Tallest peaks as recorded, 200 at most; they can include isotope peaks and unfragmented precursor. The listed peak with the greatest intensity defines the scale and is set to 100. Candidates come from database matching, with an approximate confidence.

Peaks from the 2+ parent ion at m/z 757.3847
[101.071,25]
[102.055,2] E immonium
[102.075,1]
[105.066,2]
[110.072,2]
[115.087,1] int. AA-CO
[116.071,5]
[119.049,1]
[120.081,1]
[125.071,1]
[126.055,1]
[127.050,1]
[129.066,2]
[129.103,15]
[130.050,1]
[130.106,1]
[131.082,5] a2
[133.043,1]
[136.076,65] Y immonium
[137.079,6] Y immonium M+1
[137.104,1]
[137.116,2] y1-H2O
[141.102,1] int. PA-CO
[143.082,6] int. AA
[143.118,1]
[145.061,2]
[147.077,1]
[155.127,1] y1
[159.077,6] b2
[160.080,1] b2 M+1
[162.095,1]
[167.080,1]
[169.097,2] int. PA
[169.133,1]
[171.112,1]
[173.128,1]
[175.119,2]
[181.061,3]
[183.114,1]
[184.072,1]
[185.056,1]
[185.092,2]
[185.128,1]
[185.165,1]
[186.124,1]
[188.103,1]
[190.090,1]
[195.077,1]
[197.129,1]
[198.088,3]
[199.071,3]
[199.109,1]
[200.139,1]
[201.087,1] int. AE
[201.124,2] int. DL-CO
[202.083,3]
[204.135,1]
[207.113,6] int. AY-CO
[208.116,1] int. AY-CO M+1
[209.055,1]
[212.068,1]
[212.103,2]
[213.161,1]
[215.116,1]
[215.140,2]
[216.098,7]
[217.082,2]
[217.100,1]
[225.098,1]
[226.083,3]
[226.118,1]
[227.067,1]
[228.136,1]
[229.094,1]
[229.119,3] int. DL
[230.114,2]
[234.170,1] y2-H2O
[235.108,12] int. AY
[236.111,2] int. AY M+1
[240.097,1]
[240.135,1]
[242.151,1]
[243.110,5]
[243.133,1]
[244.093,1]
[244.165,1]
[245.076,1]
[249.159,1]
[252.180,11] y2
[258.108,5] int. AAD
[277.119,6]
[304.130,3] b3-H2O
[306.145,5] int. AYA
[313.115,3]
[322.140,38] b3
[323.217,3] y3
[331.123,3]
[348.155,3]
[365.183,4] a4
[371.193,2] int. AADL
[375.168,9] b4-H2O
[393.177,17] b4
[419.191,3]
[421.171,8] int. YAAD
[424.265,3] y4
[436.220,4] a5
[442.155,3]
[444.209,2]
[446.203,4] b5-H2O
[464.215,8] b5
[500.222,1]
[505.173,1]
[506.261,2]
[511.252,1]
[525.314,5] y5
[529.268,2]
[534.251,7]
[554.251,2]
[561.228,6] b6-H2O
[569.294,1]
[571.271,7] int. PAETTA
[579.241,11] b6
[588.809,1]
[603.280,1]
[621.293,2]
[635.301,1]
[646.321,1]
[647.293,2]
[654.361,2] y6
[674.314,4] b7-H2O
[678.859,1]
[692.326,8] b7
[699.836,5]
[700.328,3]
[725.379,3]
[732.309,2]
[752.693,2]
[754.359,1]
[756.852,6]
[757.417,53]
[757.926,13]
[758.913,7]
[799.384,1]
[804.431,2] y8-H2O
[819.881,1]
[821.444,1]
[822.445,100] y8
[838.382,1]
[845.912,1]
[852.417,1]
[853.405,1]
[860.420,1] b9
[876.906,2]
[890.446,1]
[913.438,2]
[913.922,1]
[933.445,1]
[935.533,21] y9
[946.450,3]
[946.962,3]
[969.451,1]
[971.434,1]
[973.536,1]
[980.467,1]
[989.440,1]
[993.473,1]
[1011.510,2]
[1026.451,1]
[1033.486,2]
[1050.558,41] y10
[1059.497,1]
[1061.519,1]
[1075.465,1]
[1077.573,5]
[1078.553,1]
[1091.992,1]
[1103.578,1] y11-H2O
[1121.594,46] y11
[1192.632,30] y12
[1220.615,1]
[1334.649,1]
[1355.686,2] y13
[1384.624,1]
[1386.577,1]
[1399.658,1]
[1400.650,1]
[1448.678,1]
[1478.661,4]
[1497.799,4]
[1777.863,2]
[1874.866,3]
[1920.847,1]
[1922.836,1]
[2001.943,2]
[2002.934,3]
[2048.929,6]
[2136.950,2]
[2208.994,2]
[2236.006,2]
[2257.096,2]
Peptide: SAYAADLPAETTAPK(+8) (99%)
PTMs: a heavy SILAC label on K15; Molecular formula: C60[13C]6H104N14[15N]2O24; Mass error: -0.2 ppm; Matched intensity: 61%; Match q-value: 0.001; Protein match: Tyrosine-protein kinase BAZ1B (BAZ1B, A0A8V1AMK9); Measured neutral mass: 1512.755 Da; Order not fixed by the main ion series: S1-A2, P8-A9

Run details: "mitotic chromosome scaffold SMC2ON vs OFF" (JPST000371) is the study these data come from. Material from Gallus gallus was analysed. The study compares the protein composition of mitotic chromosome scaffolds from chicken cells with the condensin subunit SMC2 switched on or off. It uses SILAC labelling so that both conditions are mixed and quantified within the same runs. Mitotic chromosome scaffolds isolated from SILAC-labelled cells with SMC2 on or off, mixed, digested and analysed by LC-MS/MS with HCD on an LTQ Orbitrap Velos. Experimental condition: material: mitotic chromosome scaffold; silac mix: SMC2 on versus SMC2 off. Digestion protease: trypsin. The spectra were recorded on LTQ Orbitrap Velos.